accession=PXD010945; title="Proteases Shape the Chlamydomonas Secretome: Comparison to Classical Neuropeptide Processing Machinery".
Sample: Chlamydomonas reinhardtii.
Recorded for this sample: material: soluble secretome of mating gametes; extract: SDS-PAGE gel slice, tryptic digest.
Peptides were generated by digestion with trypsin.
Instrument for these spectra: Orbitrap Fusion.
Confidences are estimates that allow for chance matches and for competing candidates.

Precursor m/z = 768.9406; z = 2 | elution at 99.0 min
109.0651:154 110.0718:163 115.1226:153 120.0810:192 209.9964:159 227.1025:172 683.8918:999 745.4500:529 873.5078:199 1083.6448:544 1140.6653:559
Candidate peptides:
  VAPEGPLQASLLVSR [good, 90%]
Modifications: none
Chemical formula: C68H117N19O21
Precursor mass error: -0.3 ppm
Bonds covered: 4 of 14
Taxon: Chlamydomonas reinhardtii
Neutral mass: 1535.867 Da
Order not fixed by the main ion series: V1-E4, P6-L7, A9-R15
What each peak is: 227.1025 -> int. PE, 745.4500 -> y7, 873.5078 -> y8, 1083.6448 -> y10, 1140.6653 -> y11